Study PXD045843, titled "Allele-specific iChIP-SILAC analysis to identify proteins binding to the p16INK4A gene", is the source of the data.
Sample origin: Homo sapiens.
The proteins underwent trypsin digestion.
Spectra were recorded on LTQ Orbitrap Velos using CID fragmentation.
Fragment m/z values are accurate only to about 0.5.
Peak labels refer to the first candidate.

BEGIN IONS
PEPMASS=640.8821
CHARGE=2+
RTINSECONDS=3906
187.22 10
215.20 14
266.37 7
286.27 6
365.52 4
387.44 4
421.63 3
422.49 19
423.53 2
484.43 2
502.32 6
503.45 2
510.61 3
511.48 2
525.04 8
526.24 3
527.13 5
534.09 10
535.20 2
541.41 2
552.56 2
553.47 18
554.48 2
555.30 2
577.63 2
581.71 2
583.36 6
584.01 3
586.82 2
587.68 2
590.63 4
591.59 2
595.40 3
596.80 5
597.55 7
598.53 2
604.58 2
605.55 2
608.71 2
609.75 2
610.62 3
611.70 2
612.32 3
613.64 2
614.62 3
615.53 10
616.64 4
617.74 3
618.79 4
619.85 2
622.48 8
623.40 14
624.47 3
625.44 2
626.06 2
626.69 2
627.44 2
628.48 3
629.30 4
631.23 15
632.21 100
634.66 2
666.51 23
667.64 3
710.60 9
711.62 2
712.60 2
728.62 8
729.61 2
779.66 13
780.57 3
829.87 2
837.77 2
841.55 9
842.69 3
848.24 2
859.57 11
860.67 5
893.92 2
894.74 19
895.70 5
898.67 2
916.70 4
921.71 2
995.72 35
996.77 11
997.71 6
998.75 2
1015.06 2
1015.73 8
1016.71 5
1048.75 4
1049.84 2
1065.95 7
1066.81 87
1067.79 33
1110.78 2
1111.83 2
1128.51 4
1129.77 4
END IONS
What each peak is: 266.37 [y2+] | 365.52 [y3+] | 422.49 [y4+] | 553.47 [y5+] | 666.51 [y6+] | 779.66 [y7+] | 894.74 [y8+] | 995.72 [y9+] | 1066.81 [y10+] | 534.09 [y10++] | 215.20 [b2+] | 286.27 [b3+] | 387.44 [b4+] | 502.32 [b5+] | 615.53 [b6+] | 728.62 [b7+] | 859.57 [b8+] | 916.70 [b9+] | 1015.73 [b10+] | 1048.75 [y10-H2O+] | 525.04 [y10-H2O++] | 484.43 [b5-H2O+] | 597.55 [b6-H2O+] | 710.60 [b7-H2O+] | 841.55 [b8-H2O+] | 898.67 [b9-H2O+] | 1110.78 [b11-H2O+] | 187.22 [a2+] | 632.21 [precursor-H2O++] | 423.53 [y4+ iso1] | 503.45 [b5+ iso1] | 554.48 [y5+ iso1] | 598.53 [b6-H2O+ iso1] | 616.64 [b6+ iso1] | 667.64 [y6+ iso1] | 711.62 [b7-H2O+ iso1] | 729.61 [b7+ iso1] | 780.57 [y7+ iso1] | 842.69 [b8-H2O+ iso1] | 860.67 [b8+ iso1] | 895.70 [y8+ iso1] | 996.77 [y9+ iso1] | 1016.71 [b10+ iso1] | 1067.79 [y10+ iso1] | 1111.83 [b11-H2O+ iso1]
Best match: TLATDILMGVLK(+6)
Estimated confidence: 99%
Molecular formula: C51[13C]6H103N13O17S
Monoisotopic mass: 1279.7517 Da
Precursor mass error: -1.6 ppm
Backbone bonds with an ion: 9 of 11
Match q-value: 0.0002
Protein: ATP-dependent RNA helicase DHX15 (DHX15, O43143)
Protein positions: 266-277
Neutral mass: 1279.750 Da
Stretches of unproven order: T1-L2, L11-K12